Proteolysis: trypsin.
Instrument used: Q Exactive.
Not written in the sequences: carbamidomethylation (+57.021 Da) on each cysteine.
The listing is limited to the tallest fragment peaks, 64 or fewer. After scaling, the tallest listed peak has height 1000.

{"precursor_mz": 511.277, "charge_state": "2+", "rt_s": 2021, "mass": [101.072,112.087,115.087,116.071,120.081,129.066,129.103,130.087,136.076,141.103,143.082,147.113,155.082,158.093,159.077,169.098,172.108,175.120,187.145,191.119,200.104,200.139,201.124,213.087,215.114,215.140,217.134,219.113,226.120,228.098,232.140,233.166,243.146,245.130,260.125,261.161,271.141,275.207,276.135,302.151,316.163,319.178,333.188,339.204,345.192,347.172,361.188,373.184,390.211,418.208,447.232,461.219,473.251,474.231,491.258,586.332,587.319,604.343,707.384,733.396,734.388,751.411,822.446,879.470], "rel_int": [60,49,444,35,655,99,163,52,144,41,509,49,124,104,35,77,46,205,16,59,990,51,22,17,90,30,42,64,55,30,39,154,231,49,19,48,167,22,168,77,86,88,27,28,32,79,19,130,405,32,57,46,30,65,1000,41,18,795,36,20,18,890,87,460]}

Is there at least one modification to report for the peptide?
No, nothing to report.

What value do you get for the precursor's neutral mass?
Using (m/z − 1.00728) × 2, the mass is 1020.539 Da.

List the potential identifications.
AAGAFITGTGR
Confidence: 99%

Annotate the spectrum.
AG-CO internal at 101.07; imm(R-NH3) at 112.09; a_2 at 115.09; imm(F) at 120.08; AG internal at 129.07; b_2 at 143.08; y_1-NH3 at 158.09; TG internal at 159.08; a_3 at 172.11; y_1 at 175.12; IT-CO internal at 187.15; AF-CO internal at 191.12; b_3 at 200.10; y_2-NH3 at 215.11; IT internal at 215.14; AF internal at 219.11; y_2 at 232.14; FI-CO internal at 233.17; a_4 at 243.15; TGT internal at 260.13; FI internal at 261.16; b_4 at 271.14; GAF internal at 276.14; y_3-NH3 at 316.16; y_3 at 333.19; AGAF internal at 347.17; y_4-NH3 at 373.18; y_4 at 390.21; b_5 at 418.21; y_5-H2O at 473.25; y_5-NH3 at 474.23; y_5 at 491.26; y_6-H2O at 586.33; y_6-NH3 at 587.32; y_6 at 604.34; y_7-H2O at 733.40; y_7-NH3 at 734.39; y_7 at 751.41; y_8 at 822.45; y_9 at 879.47

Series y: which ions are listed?
y1, y2, y3, y4, y5, y6, y7, y8 and y9.

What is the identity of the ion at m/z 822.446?
The peak at m/z 822.446 is the ion y_8, which here means the last 8 residues (AFITGTGR), charge 1+.

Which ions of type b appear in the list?
b2, b3, b4 and b5.

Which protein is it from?
Malate dehydrogenase (Oxaloacetate-decarboxylating) (HMPREF9195_00503, A0AA87NTG2, Treponema medium), residues 350 to 360.